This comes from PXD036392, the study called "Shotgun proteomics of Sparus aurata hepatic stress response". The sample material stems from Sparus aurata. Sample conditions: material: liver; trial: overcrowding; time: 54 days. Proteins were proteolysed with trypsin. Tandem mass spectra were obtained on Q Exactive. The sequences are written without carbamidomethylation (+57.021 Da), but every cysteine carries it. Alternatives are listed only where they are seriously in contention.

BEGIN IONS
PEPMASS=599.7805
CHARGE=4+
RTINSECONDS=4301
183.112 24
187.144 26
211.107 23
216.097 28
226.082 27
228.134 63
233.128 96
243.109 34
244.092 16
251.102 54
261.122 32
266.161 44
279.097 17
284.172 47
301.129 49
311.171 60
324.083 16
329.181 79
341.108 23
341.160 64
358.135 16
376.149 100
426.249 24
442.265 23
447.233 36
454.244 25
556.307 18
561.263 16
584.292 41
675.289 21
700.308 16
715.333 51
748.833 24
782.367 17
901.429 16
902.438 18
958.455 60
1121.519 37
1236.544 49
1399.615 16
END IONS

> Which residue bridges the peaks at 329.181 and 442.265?
It works out to 113.084, which fits leucine or isoleucine (L/I) (residue mass 113.084).

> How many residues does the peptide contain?
It has 20 residues.

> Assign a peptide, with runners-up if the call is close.
INTLNQDTPYDYGSVMHYHK
Match confidence: firm

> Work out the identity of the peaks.
376.149 PYD internal
233.128 PY-CO internal
329.181 b3
228.134 b2
311.171 b3-H2O
958.455 y8
251.102 YD-CO internal
715.333 y5
301.129 HY internal
1236.544 y10
284.172 y2
266.161 y2-H2O
584.292 y4
1121.519 y9
447.233 y3
243.109 NQ internal
261.122 PY internal
216.097 NT internal
748.833 y12²⁺
211.107 b2-NH3
442.265 b4
556.307 b5
902.438 y7 isotope
782.367 b7-NH3
279.097 YD internal
901.429 y7
1399.615 y11
358.135 NQD internal
561.263 y9²⁺
244.092 QD internal
700.308 y11²⁺